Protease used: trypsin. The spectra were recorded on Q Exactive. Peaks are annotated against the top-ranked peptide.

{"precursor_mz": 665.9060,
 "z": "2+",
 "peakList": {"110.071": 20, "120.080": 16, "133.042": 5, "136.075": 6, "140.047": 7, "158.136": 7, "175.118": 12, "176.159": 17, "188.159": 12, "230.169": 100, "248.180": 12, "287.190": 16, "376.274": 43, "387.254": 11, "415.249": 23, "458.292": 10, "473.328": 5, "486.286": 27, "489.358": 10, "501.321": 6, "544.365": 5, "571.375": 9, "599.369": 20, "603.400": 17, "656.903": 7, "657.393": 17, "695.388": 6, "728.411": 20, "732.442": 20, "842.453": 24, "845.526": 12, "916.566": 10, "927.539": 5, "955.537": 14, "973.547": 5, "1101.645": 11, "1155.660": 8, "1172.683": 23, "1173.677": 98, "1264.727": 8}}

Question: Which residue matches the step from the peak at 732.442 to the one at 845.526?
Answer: The observed gap, 113.084, agrees with the residue mass of leucine or isoleucine (L/I), 113.084.

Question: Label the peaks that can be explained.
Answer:
m/z 376.274: y1 +K[TMT6plex]
m/z 489.358: y2 +L
m/z 603.400: y3 +N
m/z 732.442: y4 +E
m/z 845.526: y5 +I
m/z 916.566: y6 +A
m/z 287.190: b1 +[TMT6plex]-G
m/z 415.249: b2 +Q
m/z 486.286: b3 +A
m/z 599.369: b4 +I
m/z 728.411: b5 +E
m/z 842.453: b6 +N
m/z 955.537: b7 +L
m/z 387.254: a2
m/z 458.292: a3
m/z 571.375: a4
m/z 927.539: a7
m/z 656.903: precursor-H2O++
m/z 657.393: precursor-NH3++
m/z 230.169: tag ion

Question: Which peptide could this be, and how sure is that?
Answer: [TMT6plex]-GQAIENLK[TMT6plex], probability 99%